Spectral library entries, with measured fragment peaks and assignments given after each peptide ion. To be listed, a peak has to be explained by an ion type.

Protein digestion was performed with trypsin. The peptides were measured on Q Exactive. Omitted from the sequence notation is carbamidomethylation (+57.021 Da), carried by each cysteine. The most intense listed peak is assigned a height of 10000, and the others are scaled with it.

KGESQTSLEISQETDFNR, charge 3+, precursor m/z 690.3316
175.119  3377 y_1; 201.123  2638 internal SL; 216.098  3050 internal SQ; 289.163  2081 y_2; 436.230  6868 y_3; 551.257  1960 y_4; 652.304  8223 y_5; 700.326  1907 b_7-H2O; 718.336  2533 b_7; 781.346  3931 y_6
831.419  1840 b_8; 892.378  2083 y_7-NH3; 909.405  6700 y_7; 960.462  10000 b_9; 996.439  6412 y_8
ID confidence: 0.99

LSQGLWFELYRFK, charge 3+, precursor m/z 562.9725
120.081  6470 imm F; 129.103  1284 y_1-H2O; 130.086  887 y_1-NH3; 136.076  3398 imm Y; 143.118  10000 internal GL-CO; 159.092  7568 imm W; 171.113  1171 internal GL; 173.129  4182 a_2; 201.123  4470 b_2; 273.119  2896 internal SQG
277.117  771 internal FE; 450.284  859 y_3; 613.346  905 y_4; 726.429  908 y_5; 855.472  2878 y_6; 1002.541  2661 y_7; 1358.727  837 y_10
ID confidence: 0.99